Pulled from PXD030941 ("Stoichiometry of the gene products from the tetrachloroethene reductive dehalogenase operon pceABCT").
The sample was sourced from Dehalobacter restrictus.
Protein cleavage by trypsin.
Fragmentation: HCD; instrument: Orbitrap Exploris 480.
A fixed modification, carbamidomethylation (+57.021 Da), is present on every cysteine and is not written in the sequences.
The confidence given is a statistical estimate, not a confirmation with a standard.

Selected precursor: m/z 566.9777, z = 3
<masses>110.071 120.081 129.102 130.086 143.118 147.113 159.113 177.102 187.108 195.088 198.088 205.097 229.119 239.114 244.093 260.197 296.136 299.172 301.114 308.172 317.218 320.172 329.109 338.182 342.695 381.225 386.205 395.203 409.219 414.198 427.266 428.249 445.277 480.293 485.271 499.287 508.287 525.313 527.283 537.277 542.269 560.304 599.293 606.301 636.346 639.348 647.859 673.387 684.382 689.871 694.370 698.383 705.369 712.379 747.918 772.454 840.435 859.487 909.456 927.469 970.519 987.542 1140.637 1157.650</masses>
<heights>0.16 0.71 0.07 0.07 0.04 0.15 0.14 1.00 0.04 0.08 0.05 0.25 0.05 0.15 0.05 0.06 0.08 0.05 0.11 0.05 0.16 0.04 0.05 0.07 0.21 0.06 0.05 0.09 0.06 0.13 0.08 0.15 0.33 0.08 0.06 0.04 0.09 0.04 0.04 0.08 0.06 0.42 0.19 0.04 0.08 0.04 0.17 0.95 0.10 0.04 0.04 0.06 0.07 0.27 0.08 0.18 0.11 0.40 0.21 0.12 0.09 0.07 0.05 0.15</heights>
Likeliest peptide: GFVTHGIQSVLDQGIK
Chance of being right: 0.99
Other candidates: n/a
Modified residues: none; Calculated mass: 1697.9101 Da; Matched intensity: 89%; Bonds covered: 14 of 15; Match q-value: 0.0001; Protein match: Sulfide/dihydroorotate dehydrogenase-like FAD/NAD-binding protein (GQ588_06905, A0A857DI46); Residues: 165-180; Order not shown by the fragments: G1-F2
Peak labels:
immonium H	110.071
immonium F	120.081
y1-H2O	129.102
y1-NH3	130.086
y1	147.113
y3 2+	159.113
a2	177.102
internal-SV	187.108
internal-HG	195.088
b2	205.097
internal-LD	229.119
internal-TH	239.114
internal-DQ	244.093
y2	260.197
internal-THG	296.136
internal-GIQ	299.172
internal-DQG	301.114
internal-HGI	308.172
y3	317.218
internal-VTH-H2O	320.172
internal-VTH	338.182
internal-GIQS	386.205
internal-VTHG	395.203
internal-THGI	409.219
internal-LDQG	414.198
y4-H2O	427.266
y4-NH3	428.249
y4	445.277
y9-H2O 2+	485.271
b5	542.269
y5	560.304
b6	599.293
y12-NH3 2+	639.348
y12 2+	647.859
y6	673.387
a7	684.382
y13-NH3 2+	689.871
b7-H2O	694.370
y13 2+	698.383
b7	712.379
y14 2+	747.918
y7	772.454
b8	840.435
y8	859.487
b9-H2O	909.456
b9	927.469
y9-NH3	970.519
y9	987.542
y11	1157.650